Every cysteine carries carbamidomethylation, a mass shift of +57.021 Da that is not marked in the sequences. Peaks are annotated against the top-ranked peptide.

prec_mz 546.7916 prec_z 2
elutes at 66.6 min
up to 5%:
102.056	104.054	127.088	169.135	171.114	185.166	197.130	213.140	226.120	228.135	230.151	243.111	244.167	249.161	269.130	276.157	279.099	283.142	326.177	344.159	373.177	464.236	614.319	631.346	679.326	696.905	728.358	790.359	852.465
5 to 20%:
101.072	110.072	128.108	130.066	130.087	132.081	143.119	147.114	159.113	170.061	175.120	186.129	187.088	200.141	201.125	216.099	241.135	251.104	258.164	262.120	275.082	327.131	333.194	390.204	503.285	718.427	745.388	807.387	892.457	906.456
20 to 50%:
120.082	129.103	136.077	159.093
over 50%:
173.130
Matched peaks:
* 147.114 = y1
* 276.157 = y2
* 390.204 = y3
* 503.285 = y4
* 631.346 = y5
* 745.388 = y6
* 892.457 = y7
* 201.125 = b2
* 129.103 = y1-H2O
* 130.087 = y1-NH3
* 373.177 = y3-NH3
* 614.319 = y5-NH3
* 728.358 = y6-NH3
* 173.130 = a2
* 200.141 = int. LN-CO
* 228.135 = int. LN
* 243.111 = int. NQ
* 262.120 = int. FN
* 101.072 = imm Q
* 102.056 = imm E
* 120.082 = imm F
Peptide candidates:
#1 SIFNQLNEK	high
Modifications: none; Elemental formula: C48H77N13O16; Calculated mass: 1091.5611 Da; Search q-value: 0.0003; From protein: Mitochondrial 37S ribosomal protein MRP21 (MRP21, Q5A1Z1); Location: 45-53; Taxon: Candida albicans; Neutral mass: 1091.569 Da

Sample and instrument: Organism: Candida albicans. The sample: material: isolated mitochondria; extract: FASP trypsin digest. Proteins were subjected to digestion with trypsin. The mass spectrometer used was LTQ Orbitrap Elite, with HCD as the fragmentation method.